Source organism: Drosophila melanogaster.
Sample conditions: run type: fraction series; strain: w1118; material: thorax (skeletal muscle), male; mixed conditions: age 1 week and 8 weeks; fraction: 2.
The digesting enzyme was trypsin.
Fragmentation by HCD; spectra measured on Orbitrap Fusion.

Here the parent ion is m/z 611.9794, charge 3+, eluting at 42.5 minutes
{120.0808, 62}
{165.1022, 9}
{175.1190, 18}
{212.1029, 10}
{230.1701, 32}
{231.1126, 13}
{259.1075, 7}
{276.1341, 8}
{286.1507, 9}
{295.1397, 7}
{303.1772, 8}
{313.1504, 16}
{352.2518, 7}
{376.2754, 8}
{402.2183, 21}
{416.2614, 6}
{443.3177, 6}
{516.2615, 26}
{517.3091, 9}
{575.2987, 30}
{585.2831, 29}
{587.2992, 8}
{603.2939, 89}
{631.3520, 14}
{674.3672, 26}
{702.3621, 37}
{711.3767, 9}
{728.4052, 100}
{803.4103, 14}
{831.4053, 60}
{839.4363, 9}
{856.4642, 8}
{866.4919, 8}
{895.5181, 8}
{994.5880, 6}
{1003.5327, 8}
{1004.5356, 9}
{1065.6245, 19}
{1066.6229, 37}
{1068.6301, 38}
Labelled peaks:
ion	m/z
y_1	175.1190
y_2	303.1772
y_3	416.2614
y_4	517.3091
y_5	631.3520
y_6	728.4052
y_7	856.4642
y_8	1003.5327
b_2	402.2183
b_3	516.2615
b_4	603.2939
b_5	702.3621
b_6	831.4053
y_2-NH3	286.1507
y_6-NH3	711.3767
y_7-NH3	839.4363
b_4-H2O	585.2831
a_4	575.2987
a_5	674.3672
a_6	803.4103
int. PN	212.1029
int. FQ	276.1341
int. PNT-H2O	295.1397
int. PNT	313.1504
F immonium	120.0808
whole tag	230.1701
y_8 isotope	1004.5356
Assignment: (tmt)-GDNSVEFQPNTIQR (prob. 99%)
Modified residues: a TMT 6/10/11-plex tag on the N-terminus
Calculated mass: 1832.9220 Da
Mass error: -3.1 ppm
Intensity explained: 79%
From protein: Tripeptidyl-peptidase 2 (TppII, Q9V6K1)
Taxon: Drosophila melanogaster
Neutral mass: 1832.916 Da